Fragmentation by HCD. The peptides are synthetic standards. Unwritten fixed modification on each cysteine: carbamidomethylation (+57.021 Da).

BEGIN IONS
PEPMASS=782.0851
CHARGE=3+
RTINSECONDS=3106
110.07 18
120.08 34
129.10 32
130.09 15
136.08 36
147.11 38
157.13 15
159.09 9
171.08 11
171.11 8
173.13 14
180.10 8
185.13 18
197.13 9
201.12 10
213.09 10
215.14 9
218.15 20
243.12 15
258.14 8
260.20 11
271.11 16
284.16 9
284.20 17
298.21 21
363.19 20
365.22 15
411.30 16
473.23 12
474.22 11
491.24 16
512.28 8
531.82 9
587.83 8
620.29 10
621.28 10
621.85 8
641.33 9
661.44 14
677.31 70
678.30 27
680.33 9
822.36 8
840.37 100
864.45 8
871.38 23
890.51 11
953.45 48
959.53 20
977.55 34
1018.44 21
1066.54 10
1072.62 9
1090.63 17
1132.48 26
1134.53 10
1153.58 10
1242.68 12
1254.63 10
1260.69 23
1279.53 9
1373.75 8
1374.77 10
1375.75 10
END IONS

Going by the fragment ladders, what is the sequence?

Neutral precursor mass: 2343.233 Da, from m/z 782.0851 at charge 3+.

y series, read from the C-terminus, starting from water plus a proton (19.018):
y1 147.11: +128.09 = K
y3 363.19: +216.08 = a gap that could be D + T, or E + S
y4 491.24: +128.05 = Q
y5 620.29: +129.05 = E
y6 677.31: +57.02 = G
y7 840.37: +163.06 = Y
y8 953.45: +113.08 = L/I
y9 1066.54: +113.09 = L/I
y10 1153.58: +87.04 = S
y11 1254.63: +101.05 = T
From the last y ion up to MH+: 1089.61 = residues not identified by this step

In the b series, reading runs from the N-terminus and begins at a proton (1.007):
b2 185.13: +184.12 = a gap that could be A + L/I
b3 298.21: +113.08 = L/I
b4 411.30: +113.09 = L/I
b6 661.44: +250.14 = a gap that could be H + L/I
b8 890.51: +229.07 = a gap that could be D + N
b9 977.55: +87.04 = S
b10 1090.63: +113.08 = L/I

These steps get as far as <gap 184.12>LL<gap 250.14><gap 229.07>SLTSLLYGEQ<gap 216.08>K, leaving the gaps open. Mass does not tell L from I, so L stands for either.

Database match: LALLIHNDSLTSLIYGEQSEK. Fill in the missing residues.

The gap of 184.12 is LA, calculated 184.121.
The gap of 250.14 is IH, calculated 250.143.
The gap of 229.07 is ND, calculated 229.070.
The gap of 216.08 is SE, calculated 216.075.
Calculated mass 2343.232 Da; observed 2343.233 Da.

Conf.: confident
Assignments: 840.37: y7, 677.31: y6, 953.45: y8, 147.11: y1, 136.08: imm. Y, 977.55: b9, 129.10: y1-H2O, 1260.69: b12-H2O, 298.21: b3, 959.53: b9-H2O, 363.19: y3, 110.07: imm. H, 185.13: b2, 1090.63: b10, 411.30: b4, 491.24: y4, 157.13: a2, 130.09: y1-NH3, 661.44: b6, 173.13: int SL-CO, 473.23: y4-H2O, 474.22: y4-NH3, 890.51: b8, 1374.77: b13-NH3, 620.29: y5, 1066.54: y9, 1254.63: y11, 201.12: int SL, 1153.58: y10, 1072.62: b10-H2O, 215.14: int LT, 197.13: int LT-H2O, 822.36: y7-H2O, 258.14: y2-H2O, 587.83: b11-NH3++